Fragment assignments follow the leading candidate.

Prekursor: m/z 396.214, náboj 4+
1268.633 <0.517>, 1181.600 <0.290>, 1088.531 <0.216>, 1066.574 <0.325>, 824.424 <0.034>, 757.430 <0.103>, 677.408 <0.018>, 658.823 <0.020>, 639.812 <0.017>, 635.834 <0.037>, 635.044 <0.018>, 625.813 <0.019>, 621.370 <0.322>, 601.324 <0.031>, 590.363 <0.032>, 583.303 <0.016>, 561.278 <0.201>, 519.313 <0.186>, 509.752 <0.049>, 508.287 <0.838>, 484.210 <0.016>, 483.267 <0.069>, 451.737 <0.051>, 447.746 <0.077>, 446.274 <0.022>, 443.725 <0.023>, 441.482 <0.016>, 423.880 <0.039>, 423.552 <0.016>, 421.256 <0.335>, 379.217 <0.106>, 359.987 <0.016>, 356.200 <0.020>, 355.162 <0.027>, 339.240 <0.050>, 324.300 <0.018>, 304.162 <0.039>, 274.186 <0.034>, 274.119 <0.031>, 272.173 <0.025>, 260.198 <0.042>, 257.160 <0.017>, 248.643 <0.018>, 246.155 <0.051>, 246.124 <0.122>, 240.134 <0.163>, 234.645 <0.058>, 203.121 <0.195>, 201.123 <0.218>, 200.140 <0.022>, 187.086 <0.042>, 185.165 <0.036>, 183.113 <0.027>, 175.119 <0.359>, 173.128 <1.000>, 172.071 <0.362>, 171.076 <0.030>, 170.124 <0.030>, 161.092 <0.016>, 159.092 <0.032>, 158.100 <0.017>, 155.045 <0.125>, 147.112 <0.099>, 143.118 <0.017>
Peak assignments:
* 175.119 = y_1
* 757.430 = y_6
* 379.217 = y_6(2+)
* 447.746 = y_7(2+)
* 483.267 = y_8(2+)
* 1066.574 = y_9
* 356.200 = y_9(3+)
* 1181.600 = y_10
* 1268.633 = y_11
* 423.552 = y_11(3+)
* 201.123 = b_2
* 625.813 = y_11-18(2+)
* 183.113 = b_2-18
* 173.128 = a_2
Sequence: SILSDTAHPESLRR
P(correct): 99%
Modified residues: none | Molecular formula: C66H112N22O23 | Share of listed intensity explained: 42% | Bond coverage: 8 of 13 | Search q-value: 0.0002

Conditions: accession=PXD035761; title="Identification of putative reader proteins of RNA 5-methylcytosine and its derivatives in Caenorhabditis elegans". Sample source (organism): Caenorhabditis elegans. RNA pulldown study to find proteins that read 5-methylcytosine (m5C) and its oxidised derivatives (hm5C, hm5Cm, f5C) in C. elegans. Biotinylated RNA baits carrying modified cytosines in single-strand, double-strand and loop contexts were incubated with whole-worm lysates from gravid adults, with beads-only and unmodified-C baits as controls, in biological triplicate. Recorded for this sample: material: whole worm lysate, RNA bait pulldown; time: gravid adult; medium: NGM plates with E. coli HB101. Digestion: trypsin. Instrument used: Q Exactive. Charge deconvolution was applied to those fragments whose charge was readable.